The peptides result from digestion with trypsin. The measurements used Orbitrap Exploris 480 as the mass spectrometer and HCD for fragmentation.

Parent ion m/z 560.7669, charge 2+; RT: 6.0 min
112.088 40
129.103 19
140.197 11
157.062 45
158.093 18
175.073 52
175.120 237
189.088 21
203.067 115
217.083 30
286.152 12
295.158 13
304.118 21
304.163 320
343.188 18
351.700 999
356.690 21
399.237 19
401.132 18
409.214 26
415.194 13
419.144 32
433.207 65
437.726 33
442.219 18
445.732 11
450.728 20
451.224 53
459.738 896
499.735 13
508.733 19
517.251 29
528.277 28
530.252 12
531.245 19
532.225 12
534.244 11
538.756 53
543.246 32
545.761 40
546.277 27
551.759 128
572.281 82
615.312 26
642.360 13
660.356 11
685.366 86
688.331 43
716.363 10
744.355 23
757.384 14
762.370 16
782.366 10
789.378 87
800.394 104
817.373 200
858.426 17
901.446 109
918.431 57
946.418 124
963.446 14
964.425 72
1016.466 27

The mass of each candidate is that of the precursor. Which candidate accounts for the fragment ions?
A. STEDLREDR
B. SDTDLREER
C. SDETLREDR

Answer: B

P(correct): 99%
Assignments: 175.120 is y1, 304.163 is y2, 433.207 is y3, 295.158 is y4^2, 351.700 is y5^2, 409.214 is y6^2, 459.738 is y7^2, 517.251 is y8^2, 203.067 is b2, 304.118 is b3, 419.144 is b4, 532.225 is b5, 688.331 is b6, 817.373 is b7, 946.418 is b8, 158.093 is y1-NH3, 286.152 is y2-H2O, 415.194 is y3-H2O, 572.281 is y4-NH3, 685.366 is y5-NH3, 343.188 is y5-NH3^2, 800.394 is y6-NH3, 901.446 is y7-NH3, 450.728 is y7-H2O^2, 451.224 is y7-NH3^2, 1016.466 is y8-NH3, 508.733 is y8-NH3^2, 401.132 is b4-H2O, 175.073 is a2, 789.378 is a7, 551.759 is prec-H2O^2, 189.088 is int. DT-CO, 217.083 is int. DT, 399.237 is int. LRE, 528.277 is int. LREE, 112.088 is imm(R-NH3)